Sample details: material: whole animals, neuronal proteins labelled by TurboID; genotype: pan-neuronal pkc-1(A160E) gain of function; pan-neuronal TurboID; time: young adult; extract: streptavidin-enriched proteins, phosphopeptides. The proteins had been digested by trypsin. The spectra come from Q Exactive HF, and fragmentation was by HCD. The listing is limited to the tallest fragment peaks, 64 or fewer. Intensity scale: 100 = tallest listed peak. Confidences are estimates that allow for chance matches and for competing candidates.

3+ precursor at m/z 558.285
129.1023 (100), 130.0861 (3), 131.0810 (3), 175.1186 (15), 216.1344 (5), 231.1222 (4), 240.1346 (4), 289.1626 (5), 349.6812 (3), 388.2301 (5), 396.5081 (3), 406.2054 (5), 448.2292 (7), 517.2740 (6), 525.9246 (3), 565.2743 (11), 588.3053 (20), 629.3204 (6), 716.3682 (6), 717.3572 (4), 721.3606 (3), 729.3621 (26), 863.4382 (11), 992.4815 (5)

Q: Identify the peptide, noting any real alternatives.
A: SKAEKHEFQAEVNR
P(correct): 99%

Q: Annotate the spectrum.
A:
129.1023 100 ?
130.0861 3 ?
131.0810 3 ?
175.1186 15 y1
216.1344 5 b2
231.1222 4 ?
240.1346 4 ?
289.1626 5 y2
349.6812 3 y6-H2O^2
388.2301 5 y3
396.5081 3 ?
406.2054 5 ?
448.2292 7 ?
517.2740 6 y4
525.9246 3 ?
565.2743 11 y9^2
588.3053 20 y5
629.3204 6 y10^2
716.3682 6 y6
717.3572 4 ?
721.3606 3 ?
729.3621 26 y12^2
863.4382 11 y7
992.4815 5 y8

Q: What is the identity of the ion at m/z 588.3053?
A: At m/z 588.3053: y5, corresponding to the last 5 residues (AEVNR), charge 1+.